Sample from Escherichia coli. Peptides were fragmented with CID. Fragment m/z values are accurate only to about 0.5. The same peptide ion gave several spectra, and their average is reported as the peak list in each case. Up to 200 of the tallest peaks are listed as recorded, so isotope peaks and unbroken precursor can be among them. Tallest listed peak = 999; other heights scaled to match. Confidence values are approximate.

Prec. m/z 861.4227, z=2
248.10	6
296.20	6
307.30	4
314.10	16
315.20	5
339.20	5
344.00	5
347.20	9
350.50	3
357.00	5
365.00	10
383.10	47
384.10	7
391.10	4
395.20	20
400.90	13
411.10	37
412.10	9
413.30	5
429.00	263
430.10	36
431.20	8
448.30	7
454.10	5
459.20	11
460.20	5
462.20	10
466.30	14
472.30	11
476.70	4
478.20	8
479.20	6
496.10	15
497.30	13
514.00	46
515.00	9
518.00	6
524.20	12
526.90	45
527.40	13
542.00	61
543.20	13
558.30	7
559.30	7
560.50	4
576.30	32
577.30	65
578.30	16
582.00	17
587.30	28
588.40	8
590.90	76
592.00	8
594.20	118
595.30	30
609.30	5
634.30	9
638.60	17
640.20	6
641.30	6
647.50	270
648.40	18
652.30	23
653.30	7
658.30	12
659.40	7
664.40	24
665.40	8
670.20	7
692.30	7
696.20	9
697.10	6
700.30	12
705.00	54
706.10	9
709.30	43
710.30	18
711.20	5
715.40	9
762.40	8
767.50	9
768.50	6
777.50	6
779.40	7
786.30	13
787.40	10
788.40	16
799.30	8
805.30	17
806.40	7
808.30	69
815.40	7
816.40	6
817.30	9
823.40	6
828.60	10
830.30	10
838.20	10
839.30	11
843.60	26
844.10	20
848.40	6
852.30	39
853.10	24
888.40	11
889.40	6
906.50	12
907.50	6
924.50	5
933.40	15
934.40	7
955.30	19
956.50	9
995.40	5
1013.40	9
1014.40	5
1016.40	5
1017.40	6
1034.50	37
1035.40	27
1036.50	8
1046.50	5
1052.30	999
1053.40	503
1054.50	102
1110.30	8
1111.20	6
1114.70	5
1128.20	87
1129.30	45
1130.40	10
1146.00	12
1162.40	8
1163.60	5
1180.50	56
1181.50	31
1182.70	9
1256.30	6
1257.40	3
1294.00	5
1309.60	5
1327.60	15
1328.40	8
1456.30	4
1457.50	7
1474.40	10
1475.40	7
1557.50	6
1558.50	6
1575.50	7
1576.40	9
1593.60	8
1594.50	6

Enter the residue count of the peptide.
It contains 15 residues.

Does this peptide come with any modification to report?
Yes. Present: cyclisation to pyroglutamate on Q1.

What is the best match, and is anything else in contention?
Q(-17.03)SDDLKPVFDQAFTK
Match probability: 0.99

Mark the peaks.
411.10 = b4-H2O | 412.10 = b4-H2O 13C | 429.00 = b4 | 430.10 = b4 13C | 514.00 = a5 | 526.90 = y9^2+ | 542.00 = b5 | 576.30 = y5-H2O | 577.30 = y5-NH3 | 578.30 = y5-NH3 13C | 590.90 = y10^2+ | 594.20 = y5 | 595.30 = y5 13C | 647.50 = y11^2+ | 652.30 = b6-H2O | 653.30 = b6-H2O 13C | 664.40 = b12^2+ | 705.00 = y12^2+ | 709.30 = y6 | 710.30 = y6 13C | 852.30 = prec-H2O^2+ | 1034.50 = y9-H2O | 1052.30 = y9 | 1053.40 = y9 13C | 1128.20 = b10 | 1129.30 = b10 13C | 1180.50 = y10 | 1181.50 = y10 13C